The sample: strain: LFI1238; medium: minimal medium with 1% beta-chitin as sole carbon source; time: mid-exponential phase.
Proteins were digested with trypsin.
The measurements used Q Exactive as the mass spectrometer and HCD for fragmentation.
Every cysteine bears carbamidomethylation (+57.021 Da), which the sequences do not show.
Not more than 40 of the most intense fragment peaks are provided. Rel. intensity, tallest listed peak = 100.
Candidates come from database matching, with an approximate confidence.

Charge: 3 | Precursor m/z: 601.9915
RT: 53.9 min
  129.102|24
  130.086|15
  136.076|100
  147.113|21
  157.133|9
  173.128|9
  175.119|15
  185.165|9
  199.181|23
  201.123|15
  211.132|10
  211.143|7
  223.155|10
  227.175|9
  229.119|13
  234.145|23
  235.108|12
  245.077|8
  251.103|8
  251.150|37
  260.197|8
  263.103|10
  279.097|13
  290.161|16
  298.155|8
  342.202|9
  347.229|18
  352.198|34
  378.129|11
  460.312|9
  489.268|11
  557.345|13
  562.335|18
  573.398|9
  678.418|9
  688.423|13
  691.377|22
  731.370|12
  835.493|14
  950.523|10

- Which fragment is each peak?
  147.113 y1 +K
234.145 y2 +S
347.229 y3 +L
460.312 y4 +L
573.398 y5 +L
688.423 y6 +D
835.493 y7 +F
950.523 y8 +D
251.150 b2 +HL
352.198 b3 +T
562.335 b5 +PL
691.377 b6 +E
129.102 y1-H2O
130.086 y1-NH3
223.155 a2
173.128 int LS-CO
199.181 int LL-CO
201.123 int LS
211.143 int PL
227.175 int LL
229.119 int DL
235.108 int DF-CO
251.103 int YD-CO
263.103 int DF
279.097 int YD
342.202 int DLL
378.129 int DFD
489.268 int FDLL
136.076 immonium Y

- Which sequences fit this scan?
  1. HLTPLEYDFDLLLSK, secure

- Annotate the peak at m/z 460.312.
  The signal at m/z 460.312 corresponds to y4, namely the last 4 residues (LLSK), charge 1+.

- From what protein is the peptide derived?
  ABC transporter, ATP-binding domain (VSAL_I2482, B6EKB2), residues 384 to 398.

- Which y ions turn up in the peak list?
  y1, y2, y3, y4, y5, y6, y7 and y8.